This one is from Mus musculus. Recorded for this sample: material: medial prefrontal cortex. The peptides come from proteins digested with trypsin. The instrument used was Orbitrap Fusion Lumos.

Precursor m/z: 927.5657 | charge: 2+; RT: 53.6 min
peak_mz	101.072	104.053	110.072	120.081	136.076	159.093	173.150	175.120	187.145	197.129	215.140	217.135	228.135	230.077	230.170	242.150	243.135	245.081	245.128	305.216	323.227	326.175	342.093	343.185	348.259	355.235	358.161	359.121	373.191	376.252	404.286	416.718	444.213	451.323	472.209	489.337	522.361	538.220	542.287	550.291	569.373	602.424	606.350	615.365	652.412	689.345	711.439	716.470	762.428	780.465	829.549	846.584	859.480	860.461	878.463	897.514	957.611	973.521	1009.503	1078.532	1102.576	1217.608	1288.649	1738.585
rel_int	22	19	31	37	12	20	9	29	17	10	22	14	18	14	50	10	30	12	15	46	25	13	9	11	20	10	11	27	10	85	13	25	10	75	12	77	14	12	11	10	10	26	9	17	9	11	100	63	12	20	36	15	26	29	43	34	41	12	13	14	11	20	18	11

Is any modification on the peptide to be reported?
Yep: a TMTpro tag on the N-terminus and a TMTpro tag on K10.

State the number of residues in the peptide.
Number of residues: 10.

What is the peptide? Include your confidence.
(+304.21)-AILNLQWPYK(+304.21)
Match probability: 99%
Lower-ranked matches: nothing close

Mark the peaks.
101.07 [Q immonium]; 136.08 [Y immonium]; 159.09 [W immonium]; 305.22 [intact tag]; 348.26 [a1]; 376.25 [b1]; 451.32 [y1]; 489.34 [b2]; 602.42 [b3]; 711.44 [y3]; 716.47 [b4]; 829.55 [b5]; 897.51 [y4]; 957.61 [b6]